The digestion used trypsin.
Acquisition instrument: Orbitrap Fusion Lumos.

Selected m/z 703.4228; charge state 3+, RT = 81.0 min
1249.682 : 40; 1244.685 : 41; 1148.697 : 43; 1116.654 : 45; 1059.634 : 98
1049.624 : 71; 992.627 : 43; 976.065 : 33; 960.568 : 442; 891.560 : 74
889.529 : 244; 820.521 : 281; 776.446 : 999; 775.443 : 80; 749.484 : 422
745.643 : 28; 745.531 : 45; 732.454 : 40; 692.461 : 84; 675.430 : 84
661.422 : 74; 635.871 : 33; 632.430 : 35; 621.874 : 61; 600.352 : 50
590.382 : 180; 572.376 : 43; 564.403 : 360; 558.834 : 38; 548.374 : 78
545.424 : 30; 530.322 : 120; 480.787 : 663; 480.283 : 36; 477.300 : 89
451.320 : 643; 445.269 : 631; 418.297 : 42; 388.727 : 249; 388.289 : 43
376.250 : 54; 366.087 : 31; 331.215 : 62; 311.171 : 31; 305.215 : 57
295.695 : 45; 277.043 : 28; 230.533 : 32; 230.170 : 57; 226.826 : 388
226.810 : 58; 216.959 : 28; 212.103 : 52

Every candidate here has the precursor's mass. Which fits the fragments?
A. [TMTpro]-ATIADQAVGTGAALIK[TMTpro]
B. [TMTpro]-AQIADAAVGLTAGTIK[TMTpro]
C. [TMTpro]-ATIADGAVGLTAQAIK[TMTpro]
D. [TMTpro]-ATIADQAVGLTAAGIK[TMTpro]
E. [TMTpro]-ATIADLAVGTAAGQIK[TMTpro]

It's E: [TMTpro]-ATIADLAVGTAAGQIK[TMTpro].

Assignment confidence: 0.99
Labelled peaks: 305.215 is intact tag; 376.250 is b_1; 451.320 is y_1; 477.300 is b_2; 564.403 is y_2; 572.376 is b_3-H2O; 590.382 is b_3; 661.422 is b_4; 675.430 is y_3-NH3; 692.461 is y_3; 732.454 is y_4-NH3; 749.484 is y_4; 776.446 is b_5; 820.521 is y_5; 889.529 is b_6; 891.560 is y_6; 960.568 is b_7; 1049.624 is y_8; 1059.634 is b_8; 1116.654 is b_9; 1148.697 is y_9